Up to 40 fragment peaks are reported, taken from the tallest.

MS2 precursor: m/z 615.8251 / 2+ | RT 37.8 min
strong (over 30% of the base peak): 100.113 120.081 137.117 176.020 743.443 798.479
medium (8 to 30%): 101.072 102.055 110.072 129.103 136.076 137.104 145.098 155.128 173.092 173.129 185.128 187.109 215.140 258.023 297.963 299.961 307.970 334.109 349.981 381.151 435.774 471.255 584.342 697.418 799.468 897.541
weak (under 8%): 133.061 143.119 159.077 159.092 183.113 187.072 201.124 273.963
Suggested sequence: GEM(+15.99)VTILAQSR(+10.01)
ID confidence: 99%
Alternative assignments: -
Mods: oxidation on M3 and a heavy SILAC label on R11
Molecular formula: C44[13C]6H89N11[15N]4O18S
Precursor mass error: +3.5 ppm
Bonds covered: 7 of 10
Protein match: Tight junction protein 2 (TJP2, Q9UDY2)
Neutral mass: 1229.636 Da
Order not shown by the fragments: G1-E2, A8-S10
Annotated peaks: 101.072 Q immonium, 102.055 E immonium, 159.077 a2, 185.128 y1, 187.072 b2, 334.109 b3, 471.255 y4, 584.342 y5, 697.418 y6, 798.479 y7, 897.541 y8

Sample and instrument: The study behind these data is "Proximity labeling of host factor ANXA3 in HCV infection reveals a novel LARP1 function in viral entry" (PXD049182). Sample conditions: organism: Homo sapiens; hepatitis C virus; strain: Huh7.5; material: cell lysate streptavidin pull-down; extract: biotinylated proteins, streptavidin enrichment, in-gel trypsin digest. Proteins were proteolysed with trypsin. MS2 spectra: HCD, acquired on Q Exactive.